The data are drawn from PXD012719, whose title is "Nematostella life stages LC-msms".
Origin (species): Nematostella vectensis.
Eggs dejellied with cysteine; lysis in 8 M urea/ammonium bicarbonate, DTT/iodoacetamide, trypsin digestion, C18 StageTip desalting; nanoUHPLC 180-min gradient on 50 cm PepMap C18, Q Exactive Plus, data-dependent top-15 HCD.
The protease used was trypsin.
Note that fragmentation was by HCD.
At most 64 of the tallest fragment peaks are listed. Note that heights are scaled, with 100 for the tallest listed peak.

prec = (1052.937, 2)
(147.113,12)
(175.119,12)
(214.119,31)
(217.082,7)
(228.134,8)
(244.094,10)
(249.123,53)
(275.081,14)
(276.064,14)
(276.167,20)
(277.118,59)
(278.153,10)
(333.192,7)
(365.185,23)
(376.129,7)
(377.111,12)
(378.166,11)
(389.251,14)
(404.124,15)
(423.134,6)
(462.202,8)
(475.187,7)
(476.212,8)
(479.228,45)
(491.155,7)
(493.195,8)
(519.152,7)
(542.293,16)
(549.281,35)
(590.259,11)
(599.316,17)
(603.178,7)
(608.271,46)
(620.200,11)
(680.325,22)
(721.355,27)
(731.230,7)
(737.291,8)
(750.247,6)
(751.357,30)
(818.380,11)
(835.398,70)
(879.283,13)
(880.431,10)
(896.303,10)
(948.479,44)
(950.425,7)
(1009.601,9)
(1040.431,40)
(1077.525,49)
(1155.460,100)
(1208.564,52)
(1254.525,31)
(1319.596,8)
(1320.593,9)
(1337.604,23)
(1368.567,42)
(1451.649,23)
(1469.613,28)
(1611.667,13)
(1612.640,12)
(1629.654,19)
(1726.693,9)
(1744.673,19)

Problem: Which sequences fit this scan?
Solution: GGVFDC[+57.0215]TNVDC[+57.0215]EAMC[+57.0215]LTR
Conf.: confident, 99%
Other contenders: nothing close

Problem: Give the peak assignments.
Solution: [(175.119, "y1"), (214.119, "b3"), (276.167, "y2"), (376.129, "int(C[+57.0215]TN)"), (377.111, "int(DC[+57.0215]T)"), (389.251, "y3"), (423.134, "int(FDC[+57.0215])"), (476.212, "b5"), (491.155, "int(DC[+57.0215]TN)"), (549.281, "y4"), (680.325, "y5"), (737.291, "b7"), (751.357, "y6"), (1040.431, "y8"), (1155.460, "y9"), (1254.525, "y10"), (1368.567, "y11"), (1469.613, "y12"), (1629.654, "y13"), (1744.673, "y14")]

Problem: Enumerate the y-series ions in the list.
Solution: y1, y2, y3, y4, y5, y6, y8, y9, y10, y11, y12, y13 and y14.

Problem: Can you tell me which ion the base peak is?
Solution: The ion at m/z 1155.460 is y9, corresponding to the last 9 residues (DCEAMCLTR), charge 1+.

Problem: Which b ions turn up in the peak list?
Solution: b3, b5 and b7.